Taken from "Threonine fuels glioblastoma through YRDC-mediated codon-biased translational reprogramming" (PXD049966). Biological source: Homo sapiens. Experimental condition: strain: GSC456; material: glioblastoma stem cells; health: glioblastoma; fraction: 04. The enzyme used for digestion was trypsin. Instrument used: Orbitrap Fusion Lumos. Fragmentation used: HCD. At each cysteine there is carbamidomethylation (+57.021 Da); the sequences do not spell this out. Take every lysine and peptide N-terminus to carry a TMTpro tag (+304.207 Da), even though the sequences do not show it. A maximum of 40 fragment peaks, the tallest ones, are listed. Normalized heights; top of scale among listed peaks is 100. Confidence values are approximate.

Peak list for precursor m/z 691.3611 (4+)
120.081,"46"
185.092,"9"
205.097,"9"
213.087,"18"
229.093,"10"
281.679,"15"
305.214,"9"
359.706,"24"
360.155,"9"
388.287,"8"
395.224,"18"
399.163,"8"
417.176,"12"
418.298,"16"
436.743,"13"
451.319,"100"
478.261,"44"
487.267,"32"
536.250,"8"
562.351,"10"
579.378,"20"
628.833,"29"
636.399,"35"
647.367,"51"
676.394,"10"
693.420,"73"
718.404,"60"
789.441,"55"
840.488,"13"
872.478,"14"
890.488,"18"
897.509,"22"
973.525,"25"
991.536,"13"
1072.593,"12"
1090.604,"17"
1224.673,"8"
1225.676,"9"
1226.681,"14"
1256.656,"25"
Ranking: {"IGGDAATTVNNSTPDFGFGGQK": 0.99}
PTMs: only the fixed ones
Monoisotopic mass: 2761.4168 Da
Mass error: -0.6 ppm
Bond coverage: 14 of 21
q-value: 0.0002
From protein: Far upstream element-binding protein 2 (KHSRP, Q92945)
Protein's organism: Homo sapiens
Observed mass: 2761.415 Da
Stretches of unproven order: G2-D4, N10-T13, P14-F16
Peak annotations:
m/z 120.081: imm. F
m/z 185.092: int. PD-CO
m/z 205.097: int. FG
m/z 213.087: int. PD
m/z 229.093: int. NN
m/z 281.679: y2-NH3²⁺
m/z 305.214: tag ion
m/z 360.155: int. PDF
m/z 417.176: int. PDFG
m/z 418.298: b1
m/z 451.319: y1
m/z 562.351: y2-NH3
m/z 579.378: y2
m/z 628.833: y9²⁺
m/z 636.399: y3
m/z 647.367: b4
m/z 676.394: y4-NH3
m/z 693.420: y4
m/z 718.404: b5
m/z 789.441: b6
m/z 840.488: y5
m/z 872.478: b7-H2O
m/z 890.488: b7
m/z 897.509: y6
m/z 973.525: b8-H2O
m/z 991.536: b8
m/z 1072.593: b9-H2O
m/z 1090.604: b9
m/z 1256.656: y9